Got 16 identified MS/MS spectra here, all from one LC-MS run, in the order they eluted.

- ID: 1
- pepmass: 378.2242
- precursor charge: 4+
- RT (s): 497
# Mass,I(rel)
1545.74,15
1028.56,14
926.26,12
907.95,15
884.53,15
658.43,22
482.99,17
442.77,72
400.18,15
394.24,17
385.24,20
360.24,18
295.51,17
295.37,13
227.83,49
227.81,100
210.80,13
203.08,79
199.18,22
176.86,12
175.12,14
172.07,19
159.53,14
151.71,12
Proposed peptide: IINGEVPEGLKGKR
Confidence in the match: fairly high
Marked peaks: 175.12 y1, 199.18 a2, 295.51 y8+++, 360.24 y3, 385.24 y7-H2O++, 394.24 y7++, 400.18 int NGEV, 442.77 y8++, 658.43 y6, 884.53 y8

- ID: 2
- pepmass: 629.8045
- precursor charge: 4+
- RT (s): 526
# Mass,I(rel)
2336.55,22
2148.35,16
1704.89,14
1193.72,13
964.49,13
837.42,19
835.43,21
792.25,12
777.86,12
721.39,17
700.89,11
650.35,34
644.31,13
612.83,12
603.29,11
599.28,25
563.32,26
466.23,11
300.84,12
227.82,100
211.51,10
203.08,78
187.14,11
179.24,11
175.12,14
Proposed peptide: AM[Oxidation]DRIFTLHADHEQNASTSTVR
Confidence in the match: fairly high
Marked peaks: 175.12 y1, 563.32 y5, 599.28 b15+++, 603.29 b5, 644.31 b11++, 650.35 y6, 721.39 y7, 835.43 y8, 964.49 b8

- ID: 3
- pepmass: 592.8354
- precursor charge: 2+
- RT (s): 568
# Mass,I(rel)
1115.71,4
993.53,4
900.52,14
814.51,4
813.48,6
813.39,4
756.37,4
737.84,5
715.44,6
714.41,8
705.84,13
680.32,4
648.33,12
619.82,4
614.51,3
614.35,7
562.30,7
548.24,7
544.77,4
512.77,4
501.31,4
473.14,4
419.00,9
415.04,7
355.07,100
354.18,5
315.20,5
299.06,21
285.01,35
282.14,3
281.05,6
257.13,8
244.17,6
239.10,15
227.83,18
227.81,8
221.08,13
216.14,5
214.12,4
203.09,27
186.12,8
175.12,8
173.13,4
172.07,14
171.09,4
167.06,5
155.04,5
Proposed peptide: GNISVTANIAPK
Confidence in the match: fairly high
Marked peaks: 155.04 b2-NH3, 172.07 b2, 244.17 y2, 315.20 y3, 354.18 b4-H2O, 714.41 y7, 813.48 y8, 900.52 y9

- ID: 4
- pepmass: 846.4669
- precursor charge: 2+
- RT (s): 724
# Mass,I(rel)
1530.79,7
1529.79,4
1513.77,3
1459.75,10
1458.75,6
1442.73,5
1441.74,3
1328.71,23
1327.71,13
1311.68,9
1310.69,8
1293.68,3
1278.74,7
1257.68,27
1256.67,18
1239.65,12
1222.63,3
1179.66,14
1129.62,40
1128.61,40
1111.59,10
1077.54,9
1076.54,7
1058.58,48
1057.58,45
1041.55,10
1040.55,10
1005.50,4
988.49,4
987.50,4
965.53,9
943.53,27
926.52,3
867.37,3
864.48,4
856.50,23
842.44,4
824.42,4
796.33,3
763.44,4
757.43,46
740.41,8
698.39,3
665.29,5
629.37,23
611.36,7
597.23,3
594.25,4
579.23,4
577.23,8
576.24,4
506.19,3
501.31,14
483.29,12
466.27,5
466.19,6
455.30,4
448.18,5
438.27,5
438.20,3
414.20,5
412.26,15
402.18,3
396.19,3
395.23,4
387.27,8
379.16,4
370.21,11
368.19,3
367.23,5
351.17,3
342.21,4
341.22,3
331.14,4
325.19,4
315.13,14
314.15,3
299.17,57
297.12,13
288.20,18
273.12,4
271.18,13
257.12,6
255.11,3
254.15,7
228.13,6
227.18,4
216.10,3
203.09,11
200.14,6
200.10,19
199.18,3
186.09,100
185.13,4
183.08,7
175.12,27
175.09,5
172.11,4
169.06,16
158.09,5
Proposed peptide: EGQVVTLTTGEFAVLK
Confidence in the match: fairly high
Marked peaks: 169.06 b2-H2O, 297.12 b3-H2O, 315.13 b3, 396.19 b4-H2O, 414.20 b4, 763.44 y7, 864.48 y8, 965.53 y9, 1179.66 y11, 1278.74 y12
Apparently also in the isolation window: ANILAQSGSYAMAQANSVQQNVLR (3+, m/z 845.43): 175.12 y1, 186.09 b2, 288.20 y2, 299.17 b3, 387.27 y3, 412.26 b4, 483.29 b5, 501.31 y4, 611.36 b6, 629.37 y5, 698.39 b7, 757.43 y6, 842.44 b9, 856.50 y7, 943.53 y8, 1005.50 b10, 1057.58 y9, 1076.54 b11, 1128.61 y10, 1256.67 y11, 1327.71 y12, 1458.75 y13, 1529.79 y14

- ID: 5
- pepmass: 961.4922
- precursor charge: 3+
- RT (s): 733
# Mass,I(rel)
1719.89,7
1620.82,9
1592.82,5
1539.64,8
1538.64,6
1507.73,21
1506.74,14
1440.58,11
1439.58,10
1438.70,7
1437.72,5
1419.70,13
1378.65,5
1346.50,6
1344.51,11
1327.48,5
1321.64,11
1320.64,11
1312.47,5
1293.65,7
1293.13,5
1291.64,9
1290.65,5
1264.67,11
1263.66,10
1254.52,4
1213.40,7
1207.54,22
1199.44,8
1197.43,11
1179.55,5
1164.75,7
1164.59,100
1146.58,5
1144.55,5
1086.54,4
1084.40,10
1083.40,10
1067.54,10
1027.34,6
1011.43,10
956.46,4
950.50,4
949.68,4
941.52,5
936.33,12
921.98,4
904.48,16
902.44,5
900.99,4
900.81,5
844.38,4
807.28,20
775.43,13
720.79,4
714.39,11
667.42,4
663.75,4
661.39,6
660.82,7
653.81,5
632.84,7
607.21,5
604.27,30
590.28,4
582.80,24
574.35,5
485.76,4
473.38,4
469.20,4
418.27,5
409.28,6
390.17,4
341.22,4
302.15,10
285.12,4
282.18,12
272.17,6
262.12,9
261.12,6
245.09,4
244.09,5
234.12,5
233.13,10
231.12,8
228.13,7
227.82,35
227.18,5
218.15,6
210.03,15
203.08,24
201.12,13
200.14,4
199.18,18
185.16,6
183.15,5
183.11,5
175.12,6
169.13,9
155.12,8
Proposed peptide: ISVPVLVMHGDDDQIVPYENSGVLSAK
Confidence in the match: fairly high
Marked peaks: 183.11 b2-H2O, 200.14 y2-H2O, 201.12 b2, 218.15 y2, 282.18 b3-H2O, 341.22 int QIV, 390.17 int PYE, 409.28 int VPVL, 418.27 y4, 574.35 y6, 582.80 y11++, 661.39 y7, 775.43 y8, 904.48 y9, 1067.54 y10, 1146.58 y11-H2O, 1164.59 y11, 1378.65 b13, 1506.74 b14

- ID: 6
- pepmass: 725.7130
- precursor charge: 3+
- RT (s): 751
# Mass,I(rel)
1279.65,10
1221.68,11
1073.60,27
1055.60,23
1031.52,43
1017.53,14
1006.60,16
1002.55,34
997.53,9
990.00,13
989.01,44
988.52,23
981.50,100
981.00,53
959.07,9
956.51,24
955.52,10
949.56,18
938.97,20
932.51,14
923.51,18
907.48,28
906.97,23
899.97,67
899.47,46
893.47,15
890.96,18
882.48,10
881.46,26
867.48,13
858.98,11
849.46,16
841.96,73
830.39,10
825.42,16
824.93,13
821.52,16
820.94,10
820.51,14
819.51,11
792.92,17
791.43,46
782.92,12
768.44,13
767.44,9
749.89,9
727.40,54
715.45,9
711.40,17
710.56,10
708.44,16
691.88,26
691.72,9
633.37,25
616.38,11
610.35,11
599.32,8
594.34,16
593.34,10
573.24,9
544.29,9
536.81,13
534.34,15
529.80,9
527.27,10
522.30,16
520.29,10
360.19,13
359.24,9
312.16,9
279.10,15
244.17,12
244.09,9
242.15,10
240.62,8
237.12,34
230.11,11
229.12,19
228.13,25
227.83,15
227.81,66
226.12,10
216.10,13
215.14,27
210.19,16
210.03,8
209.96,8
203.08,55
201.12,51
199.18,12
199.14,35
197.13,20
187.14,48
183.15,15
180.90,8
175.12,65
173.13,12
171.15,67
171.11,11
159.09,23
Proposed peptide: ITYDTQAYFPLGRDFVLR
Confidence in the match: high
Marked peaks: 175.12 y1, 187.14 a2, 197.13 b2-H2O, 215.14 b2, 360.19 b3-H2O, 534.34 y4, 536.81 y9++, 610.35 y10++, 691.88 y11++, 727.40 y12++, 782.92 y13-NH3++, 791.43 y13++, 841.96 y14++, 890.96 y15-NH3++, 899.47 y15++, 899.97 y15++ isotope, 981.00 y16++, 981.50 y16++ isotope, 1031.52 y17++, 1055.60 y9-NH3
Apparently also in the isolation window: DLTNGQLIAYIAR (2+, m/z 724.40): 229.12 b2, 359.24 y3, 522.30 y4, 593.34 y5, 819.51 y7

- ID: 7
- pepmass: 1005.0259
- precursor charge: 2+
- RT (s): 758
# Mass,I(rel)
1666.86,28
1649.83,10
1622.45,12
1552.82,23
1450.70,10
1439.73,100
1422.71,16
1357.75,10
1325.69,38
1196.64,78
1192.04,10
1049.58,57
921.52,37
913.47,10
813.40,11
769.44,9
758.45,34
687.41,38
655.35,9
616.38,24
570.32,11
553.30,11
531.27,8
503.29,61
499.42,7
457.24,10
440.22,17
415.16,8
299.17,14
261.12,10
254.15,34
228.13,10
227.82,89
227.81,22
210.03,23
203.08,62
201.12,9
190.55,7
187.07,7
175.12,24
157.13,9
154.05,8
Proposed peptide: ASLANLNEFQYAAIGASLR
Confidence in the match: high
Marked peaks: 175.12 y1, 201.12 int SL, 228.13 int NL, 254.15 b3-H2O, 299.17 int LAN, 440.22 b5-NH3, 457.24 b5, 503.29 y5, 553.30 b6-NH3, 570.32 b6, 616.38 y6, 687.41 y7, 758.45 y8, 813.40 b8, 921.52 y9, 1049.58 y10, 1196.64 y11, 1325.69 y12, 1422.71 y13-NH3, 1439.73 y13, 1552.82 y14, 1649.83 y15-NH3, 1666.86 y15

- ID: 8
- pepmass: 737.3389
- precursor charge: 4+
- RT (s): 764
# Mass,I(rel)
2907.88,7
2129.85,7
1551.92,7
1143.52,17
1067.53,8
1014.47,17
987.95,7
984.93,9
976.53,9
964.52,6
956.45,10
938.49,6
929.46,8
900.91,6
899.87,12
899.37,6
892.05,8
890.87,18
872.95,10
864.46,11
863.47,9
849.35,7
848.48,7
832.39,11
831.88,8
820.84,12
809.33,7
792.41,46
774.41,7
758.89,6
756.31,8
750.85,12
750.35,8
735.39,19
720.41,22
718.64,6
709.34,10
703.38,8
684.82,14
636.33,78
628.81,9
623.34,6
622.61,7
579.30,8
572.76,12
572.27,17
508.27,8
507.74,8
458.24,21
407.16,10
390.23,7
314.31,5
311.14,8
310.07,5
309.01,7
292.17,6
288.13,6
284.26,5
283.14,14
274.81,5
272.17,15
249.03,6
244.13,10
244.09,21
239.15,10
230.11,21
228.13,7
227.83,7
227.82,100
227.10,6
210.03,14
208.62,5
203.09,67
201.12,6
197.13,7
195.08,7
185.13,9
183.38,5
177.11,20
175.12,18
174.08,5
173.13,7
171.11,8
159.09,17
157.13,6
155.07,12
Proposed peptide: TQVDKDWTYFYDQIEGFTHNPGER
Confidence in the match: fairly high
Marked peaks: 159.09 imm W, 175.12 y1, 230.11 b2, 458.24 y4, 507.74 y9++, 572.27 y5, 628.81 y11++, 709.34 y6, 750.35 y13++, 831.88 y14++, 832.39 y14++ isotope, 956.45 b8-H2O, 1014.47 y9, 1143.52 y10

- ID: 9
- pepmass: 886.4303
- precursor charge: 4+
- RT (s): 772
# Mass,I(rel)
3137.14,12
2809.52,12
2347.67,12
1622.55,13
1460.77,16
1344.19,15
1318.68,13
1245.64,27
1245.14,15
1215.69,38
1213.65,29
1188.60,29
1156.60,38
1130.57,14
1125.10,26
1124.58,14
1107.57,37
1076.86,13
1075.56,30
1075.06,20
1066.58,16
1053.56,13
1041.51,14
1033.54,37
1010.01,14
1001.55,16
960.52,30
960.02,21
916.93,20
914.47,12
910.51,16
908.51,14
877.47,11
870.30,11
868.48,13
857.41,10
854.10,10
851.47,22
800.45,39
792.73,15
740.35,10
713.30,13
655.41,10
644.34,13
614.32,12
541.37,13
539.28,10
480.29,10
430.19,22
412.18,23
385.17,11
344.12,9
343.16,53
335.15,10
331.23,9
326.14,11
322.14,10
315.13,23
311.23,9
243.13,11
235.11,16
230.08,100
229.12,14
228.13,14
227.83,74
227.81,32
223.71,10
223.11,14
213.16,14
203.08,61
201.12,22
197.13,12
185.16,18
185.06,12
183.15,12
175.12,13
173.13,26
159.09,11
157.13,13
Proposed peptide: NDLSYAENFLYM[Oxidation]M[Oxidation]FATPADRDYKVNPILAK
Confidence in the match: fairly high
Marked peaks: 201.12 y2-NH3, 230.08 b2, 315.13 int AEN, 322.14 int SYA, 326.14 b3-NH3, 331.23 y3, 343.16 b3, 385.17 int TPAD, 412.18 b4-H2O, 430.19 b4, 541.37 y5, 655.41 y6, 792.73 y20+++, 800.45 y14++, 960.02 y17++, 960.52 y17++ isotope, 1001.55 y18-CH4SO++, 1033.54 y18++, 1188.60 y20++, 1245.14 y21++, 1245.64 y21++ isotope, 1318.68 y22++

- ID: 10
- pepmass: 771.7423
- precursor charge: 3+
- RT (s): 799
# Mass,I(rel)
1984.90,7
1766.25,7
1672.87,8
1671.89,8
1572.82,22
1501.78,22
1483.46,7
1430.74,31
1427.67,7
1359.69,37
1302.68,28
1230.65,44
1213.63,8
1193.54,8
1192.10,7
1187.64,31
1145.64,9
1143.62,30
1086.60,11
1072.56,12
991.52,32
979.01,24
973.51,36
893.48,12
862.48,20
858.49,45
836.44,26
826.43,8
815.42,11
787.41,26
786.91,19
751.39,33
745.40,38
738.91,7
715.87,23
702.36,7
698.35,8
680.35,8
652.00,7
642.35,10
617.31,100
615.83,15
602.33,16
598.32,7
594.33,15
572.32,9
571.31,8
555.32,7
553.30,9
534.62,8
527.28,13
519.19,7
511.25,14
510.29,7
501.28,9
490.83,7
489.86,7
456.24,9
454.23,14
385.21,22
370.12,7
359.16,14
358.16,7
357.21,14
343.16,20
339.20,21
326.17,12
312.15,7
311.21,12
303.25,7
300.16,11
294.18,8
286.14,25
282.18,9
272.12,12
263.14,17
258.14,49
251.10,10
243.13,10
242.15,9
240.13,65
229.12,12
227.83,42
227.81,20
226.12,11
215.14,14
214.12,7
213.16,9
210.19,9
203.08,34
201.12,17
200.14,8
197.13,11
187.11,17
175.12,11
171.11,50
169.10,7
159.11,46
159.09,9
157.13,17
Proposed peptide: GLSVGDIVAAAESGLDIKPGNAMK
Confidence in the match: high
Marked peaks: 159.11 int SV-CO, 169.10 int SV-H2O, 171.11 b2, 187.11 int SV, 201.12 int LS, 203.08 int AM, 213.16 int IV, 214.12 int AAA, 229.12 int DI, 240.13 b3-H2O, 242.15 int VAA, 258.14 b3, 272.12 int VGD, 286.14 int GDI, 339.20 b4-H2O, 343.16 int AAAE, 357.21 b4, 359.16 int SVGD, 385.21 int VGDI, 511.25 b6-H2O, 572.32 y11++, 615.83 y12++, 617.31 y6, 642.35 b7, 680.35 y13++, 715.87 y14++, 745.40 y7, 751.39 y15++, 786.91 y16++, 787.41 y16++ isotope, 836.44 y17++, 858.49 y8, 973.51 y9, 979.01 y20++, 1086.60 y10, 1143.62 y11, 1213.63 y12-NH3, 1230.65 y12, 1359.69 y13, 1430.74 y14, 1501.78 y15, 1572.82 y16, 1671.89 y17

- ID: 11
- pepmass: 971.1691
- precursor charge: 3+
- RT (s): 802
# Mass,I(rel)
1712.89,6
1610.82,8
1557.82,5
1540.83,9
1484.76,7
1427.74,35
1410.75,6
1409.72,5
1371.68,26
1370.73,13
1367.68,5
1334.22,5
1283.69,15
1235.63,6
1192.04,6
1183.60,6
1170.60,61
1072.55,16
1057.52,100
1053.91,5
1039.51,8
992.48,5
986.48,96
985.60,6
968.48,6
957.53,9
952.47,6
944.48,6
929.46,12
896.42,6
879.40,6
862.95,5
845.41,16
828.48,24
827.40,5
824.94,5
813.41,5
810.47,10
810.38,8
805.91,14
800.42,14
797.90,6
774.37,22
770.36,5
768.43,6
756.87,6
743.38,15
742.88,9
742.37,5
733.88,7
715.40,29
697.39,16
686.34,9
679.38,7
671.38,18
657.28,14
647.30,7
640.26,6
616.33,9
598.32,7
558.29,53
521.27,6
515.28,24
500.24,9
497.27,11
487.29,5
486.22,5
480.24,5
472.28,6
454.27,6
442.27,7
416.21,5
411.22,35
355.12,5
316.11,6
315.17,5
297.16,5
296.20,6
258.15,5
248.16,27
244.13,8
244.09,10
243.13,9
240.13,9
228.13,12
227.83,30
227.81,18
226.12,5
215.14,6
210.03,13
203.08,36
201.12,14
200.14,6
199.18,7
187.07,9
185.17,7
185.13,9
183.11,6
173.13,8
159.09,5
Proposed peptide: DKATVTVIEDQGNLGSLLAGEEIFYTK
Confidence in the match: high
Marked peaks: 173.13 int TV-CO, 183.11 int TV-H2O, 185.13 int LA, 187.07 int GE, 200.14 int KA, 201.12 int TV, 215.14 int IE-CO, 226.12 b2-H2O, 228.13 int NL, 243.13 int IE, 244.09 int DQ, 244.13 b2, 248.16 y2, 258.15 b5++, 297.16 b3-H2O, 315.17 b3, 316.11 int GEE, 411.22 y3, 416.21 b4, 486.22 int IEDQ, 487.29 a5, 497.27 b5-H2O, 515.28 b5, 558.29 y4, 598.32 b6-H2O, 616.33 b6, 671.38 y5, 686.34 b13++, 697.39 b7-H2O, 715.40 b7, 733.88 b14-H2O++, 742.88 b14++, 743.38 b14++ isotope, 800.42 y6, 805.91 b16-H2O++, 810.47 b8-H2O, 828.48 b8, 862.95 b17-NH3++, 929.46 y7, 957.53 b9, 968.48 y8-H2O, 986.48 y8, 1039.51 y9-H2O, 1057.52 y9, 1072.55 b10, 1170.60 y10, 1283.69 y11, 1370.73 y12, 1371.68 b13, 1409.72 y13-H2O, 1427.74 y13, 1484.76 b14, 1540.83 y14, 1610.82 b16-H2O

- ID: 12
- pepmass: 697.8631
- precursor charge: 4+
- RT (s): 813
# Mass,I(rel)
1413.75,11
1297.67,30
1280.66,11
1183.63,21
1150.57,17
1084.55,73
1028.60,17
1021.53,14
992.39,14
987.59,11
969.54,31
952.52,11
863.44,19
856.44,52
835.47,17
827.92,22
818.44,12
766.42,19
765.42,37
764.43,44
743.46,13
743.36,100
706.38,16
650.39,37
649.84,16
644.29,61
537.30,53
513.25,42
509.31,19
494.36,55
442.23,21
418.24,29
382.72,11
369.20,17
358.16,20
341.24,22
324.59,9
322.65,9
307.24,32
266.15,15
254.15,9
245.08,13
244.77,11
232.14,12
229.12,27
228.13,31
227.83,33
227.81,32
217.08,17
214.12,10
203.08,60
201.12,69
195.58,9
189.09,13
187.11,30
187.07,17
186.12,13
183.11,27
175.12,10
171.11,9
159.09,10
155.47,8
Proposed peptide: EVPPATGILNAADELNVDLIVMGSHGR
Confidence in the match: high
Marked peaks: 171.11 int GI, 175.12 y1, 186.12 int NV-CO, 187.07 int AD, 201.12 a2, 214.12 int NV, 217.08 int DE-CO, 228.13 int LN, 229.12 b2, 232.14 y2, 245.08 int DE, 266.15 int PPA, 322.65 y6++, 358.16 int DEL, 369.20 y3, 442.23 int LNVD, 513.25 y5, 537.30 int PPATGI, 644.29 y6, 743.36 y7, 765.42 b8, 827.92 y15++, 856.44 y8, 863.44 y16++, 952.52 y9-NH3, 969.54 y9, 1084.55 y10, 1183.63 y11, 1280.66 y25++, 1297.67 y12

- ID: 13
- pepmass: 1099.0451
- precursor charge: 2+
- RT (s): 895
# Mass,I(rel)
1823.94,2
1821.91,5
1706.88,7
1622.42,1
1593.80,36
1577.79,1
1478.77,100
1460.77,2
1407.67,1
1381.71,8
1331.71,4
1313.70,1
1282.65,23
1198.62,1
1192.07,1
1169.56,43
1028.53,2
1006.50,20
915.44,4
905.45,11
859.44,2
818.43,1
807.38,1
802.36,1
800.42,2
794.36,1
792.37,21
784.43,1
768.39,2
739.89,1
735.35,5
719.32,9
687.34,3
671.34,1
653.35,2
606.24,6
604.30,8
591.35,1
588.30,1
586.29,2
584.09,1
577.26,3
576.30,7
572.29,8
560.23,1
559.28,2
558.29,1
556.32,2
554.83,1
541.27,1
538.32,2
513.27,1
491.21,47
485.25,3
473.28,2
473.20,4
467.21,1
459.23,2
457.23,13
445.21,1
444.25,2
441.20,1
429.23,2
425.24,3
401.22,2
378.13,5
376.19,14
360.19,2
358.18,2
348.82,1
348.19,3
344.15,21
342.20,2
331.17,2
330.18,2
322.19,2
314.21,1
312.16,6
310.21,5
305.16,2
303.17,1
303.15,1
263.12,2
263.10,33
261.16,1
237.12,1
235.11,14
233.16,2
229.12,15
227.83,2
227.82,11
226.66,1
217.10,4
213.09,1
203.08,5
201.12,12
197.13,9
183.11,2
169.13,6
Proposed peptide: FDLDIDPVIYTLGYSYRF
Confidence in the match: high
Marked peaks: 169.13 int PV-CO, 197.13 int PV, 201.12 int DL-CO, 213.09 int DP, 229.12 int DL, 235.11 a2, 263.10 b2, 305.16 y2-NH3, 310.21 int PVI, 312.16 int DPV, 322.19 y2, 342.20 int LDI, 344.15 int DLD, 348.19 a3, 358.18 b3-H2O, 376.19 b3, 425.24 int IDPV, 441.20 int DIDP, 457.23 int DLDI, 473.20 b4-H2O, 473.28 int PVIY, 485.25 y3, 491.21 b4, 572.29 y4, 576.30 a5, 586.29 b5-H2O, 604.30 b5, 719.32 b6, 735.35 y5, 739.89 y12++, 792.37 y6, 905.45 y7, 915.44 b8, 1006.50 y8, 1028.53 b9, 1169.56 y9, 1282.65 y10, 1381.71 y11, 1478.77 y12, 1593.80 y13, 1706.88 y14, 1821.91 y15

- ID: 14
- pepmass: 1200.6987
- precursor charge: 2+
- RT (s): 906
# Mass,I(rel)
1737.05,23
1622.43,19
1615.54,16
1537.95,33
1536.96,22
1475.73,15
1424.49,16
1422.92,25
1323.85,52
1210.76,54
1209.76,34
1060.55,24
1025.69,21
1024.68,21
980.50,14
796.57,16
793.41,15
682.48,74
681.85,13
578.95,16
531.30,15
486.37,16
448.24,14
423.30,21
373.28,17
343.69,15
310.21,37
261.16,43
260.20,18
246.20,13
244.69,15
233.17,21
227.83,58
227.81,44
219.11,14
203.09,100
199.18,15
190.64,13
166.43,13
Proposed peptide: FLLGSFAQDVLGQTQLPVLIIK
Confidence in the match: fairly high
Marked peaks: 233.17 a2, 260.20 y2, 261.16 b2, 310.21 int LPV, 373.28 y3, 423.30 int LPVL, 486.37 y4, 682.48 y6, 1024.68 y9, 1060.55 b10-H2O, 1209.76 y11, 1536.96 y14, 1537.95 y14 isotope

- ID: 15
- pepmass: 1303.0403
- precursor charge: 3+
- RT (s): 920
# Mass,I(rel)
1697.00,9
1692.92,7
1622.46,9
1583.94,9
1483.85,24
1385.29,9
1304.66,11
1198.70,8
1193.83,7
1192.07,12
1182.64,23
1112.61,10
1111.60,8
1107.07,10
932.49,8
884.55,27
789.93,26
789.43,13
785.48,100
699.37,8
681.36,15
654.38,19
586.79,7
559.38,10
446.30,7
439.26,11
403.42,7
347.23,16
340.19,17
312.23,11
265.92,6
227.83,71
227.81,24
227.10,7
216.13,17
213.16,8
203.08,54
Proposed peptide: VIVAINKDEEAPINAVADYWLVGDLNTVVPELVSKL
Confidence in the match: fairly high
Marked peaks: 213.16 b2, 312.23 b3, 340.19 int PEL, 347.23 y3, 439.26 int VPEL, 446.30 y4, 559.38 y5, 654.38 int PELVSK, 785.48 y7, 789.43 b15++, 884.55 y8, 1111.60 b10, 1112.61 b10 isotope, 1182.64 b11, 1198.70 y11, 1483.85 y14

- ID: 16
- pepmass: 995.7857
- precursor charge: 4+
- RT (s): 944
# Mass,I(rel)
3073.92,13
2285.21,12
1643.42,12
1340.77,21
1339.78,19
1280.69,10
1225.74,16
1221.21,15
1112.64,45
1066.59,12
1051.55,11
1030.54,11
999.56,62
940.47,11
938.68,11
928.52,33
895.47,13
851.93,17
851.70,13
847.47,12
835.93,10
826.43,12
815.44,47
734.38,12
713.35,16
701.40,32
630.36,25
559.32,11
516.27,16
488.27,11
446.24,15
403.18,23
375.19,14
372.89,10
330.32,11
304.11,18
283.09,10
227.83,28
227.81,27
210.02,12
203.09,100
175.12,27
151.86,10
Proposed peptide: TSDVITQSEEIKNVTGIIGDIADQINLLALNAAIEAAR
Confidence in the match: fairly high
Marked peaks: 175.12 y1, 304.11 b3, 375.19 a4, 403.18 b4, 446.24 y4, 516.27 b5, 559.32 y5, 630.36 y6, 701.40 y7, 815.44 y8, 851.93 b16++, 928.52 y9, 999.56 y10, 1112.64 y11, 1225.74 y12, 1339.78 y13, 2285.21 b22

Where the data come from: The sample was digested using trypsin. Spectra were acquired on Orbitrap Exploris 240.